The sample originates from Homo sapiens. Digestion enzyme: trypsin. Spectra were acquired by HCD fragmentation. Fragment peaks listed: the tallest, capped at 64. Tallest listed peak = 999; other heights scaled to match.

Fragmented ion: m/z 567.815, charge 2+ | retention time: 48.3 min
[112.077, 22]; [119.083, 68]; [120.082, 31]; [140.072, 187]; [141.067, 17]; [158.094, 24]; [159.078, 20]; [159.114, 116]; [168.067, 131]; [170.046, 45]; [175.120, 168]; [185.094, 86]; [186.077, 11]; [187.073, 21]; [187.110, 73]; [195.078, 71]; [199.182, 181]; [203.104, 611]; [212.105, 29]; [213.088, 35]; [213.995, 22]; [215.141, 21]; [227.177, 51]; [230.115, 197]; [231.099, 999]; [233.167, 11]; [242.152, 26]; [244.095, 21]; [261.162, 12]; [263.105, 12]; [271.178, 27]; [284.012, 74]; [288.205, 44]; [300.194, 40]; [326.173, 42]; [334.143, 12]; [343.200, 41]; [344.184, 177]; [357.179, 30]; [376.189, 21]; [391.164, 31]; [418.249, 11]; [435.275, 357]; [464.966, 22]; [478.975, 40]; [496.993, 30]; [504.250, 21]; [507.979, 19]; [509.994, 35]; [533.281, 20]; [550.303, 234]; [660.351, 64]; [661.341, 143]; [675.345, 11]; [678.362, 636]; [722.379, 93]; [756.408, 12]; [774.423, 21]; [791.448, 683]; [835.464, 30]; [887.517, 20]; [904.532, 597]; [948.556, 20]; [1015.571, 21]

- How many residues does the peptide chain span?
  The peptide has 9 residues.

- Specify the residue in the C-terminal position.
  Arginine, symbol R.

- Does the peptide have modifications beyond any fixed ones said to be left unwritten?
  Yes. What should be reported: deamidation on Q2.

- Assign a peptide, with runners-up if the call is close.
  TQ(deam)IIQDFLR
Probability: 99%

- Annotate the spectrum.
  - immonium F, 120.082
- y1-NH3, 158.094
- y1, 175.120
- internal-II-CO, 199.182
- a2, 203.104
- b2-H2O, 213.088
- internal-II, 227.177
- b2, 231.099
- internal-FL-CO, 233.167
- internal-IQ, 242.152
- internal-QD, 244.095
- internal-FL, 261.162
- internal-DF, 263.105
- y2-NH3, 271.178
- y2, 288.205
- b3-H2O, 326.173
- b3, 344.184
- internal-IQD, 357.179
- internal-DFL, 376.189
- internal-QDF, 391.164
- y3-NH3, 418.249
- y3, 435.275
- internal-IQDF, 504.250
- y4-NH3, 533.281
- y4, 550.303
- y5-H2O, 660.351
- y5-NH3, 661.341
- y5, 678.362
- y6-NH3, 774.423
- y6, 791.448
- y7, 904.532
- y8-H2O, 1015.571